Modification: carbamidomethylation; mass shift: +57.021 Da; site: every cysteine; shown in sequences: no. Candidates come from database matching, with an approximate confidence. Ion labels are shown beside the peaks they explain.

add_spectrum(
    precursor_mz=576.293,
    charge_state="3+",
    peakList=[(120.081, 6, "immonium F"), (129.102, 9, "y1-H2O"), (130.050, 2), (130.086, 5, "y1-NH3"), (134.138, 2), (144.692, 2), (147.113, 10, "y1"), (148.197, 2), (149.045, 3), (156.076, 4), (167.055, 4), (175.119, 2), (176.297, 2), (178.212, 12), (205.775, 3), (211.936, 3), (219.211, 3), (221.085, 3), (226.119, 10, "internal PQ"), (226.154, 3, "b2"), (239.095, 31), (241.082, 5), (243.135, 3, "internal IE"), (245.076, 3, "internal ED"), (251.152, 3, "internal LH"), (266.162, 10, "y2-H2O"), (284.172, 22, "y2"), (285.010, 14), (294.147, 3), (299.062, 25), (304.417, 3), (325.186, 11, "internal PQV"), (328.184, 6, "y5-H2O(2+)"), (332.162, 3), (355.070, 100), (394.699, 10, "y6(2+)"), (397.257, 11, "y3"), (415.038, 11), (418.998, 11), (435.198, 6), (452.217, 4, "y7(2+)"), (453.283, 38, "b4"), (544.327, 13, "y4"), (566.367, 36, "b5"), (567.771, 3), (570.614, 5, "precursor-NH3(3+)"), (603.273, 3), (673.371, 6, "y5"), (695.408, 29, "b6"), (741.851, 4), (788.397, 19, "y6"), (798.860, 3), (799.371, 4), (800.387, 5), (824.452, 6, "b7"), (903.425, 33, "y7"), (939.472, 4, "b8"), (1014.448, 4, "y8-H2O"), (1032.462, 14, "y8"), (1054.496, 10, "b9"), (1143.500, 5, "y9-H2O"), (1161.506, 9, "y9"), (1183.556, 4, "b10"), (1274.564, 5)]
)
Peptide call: KPQVIEEDDEFLHK
Match confidence: almost certain, 99%
Alternative assignments: nothing close
Formula: C77H119N19O26
Bonds covered: 11 of 13
Species: Trichoplusia ni
Neutral mass: 1725.857 Da
Stretches of unproven order: K1-P2, Q3-V4

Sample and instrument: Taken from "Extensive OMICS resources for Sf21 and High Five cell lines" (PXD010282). Organisms in this study: Spodoptera frugiperda and Trichoplusia ni. Sample details: strain: High Five; material: cells; extract: tryptic peptides, high pH reversed-phase prefractionated; method: MaxQuant Andromeda peak list, HCD FTMS. Proteolysis was carried out with trypsin. Fragment m/z values are singly charged equivalents where a charge could be assigned, and as recorded otherwise.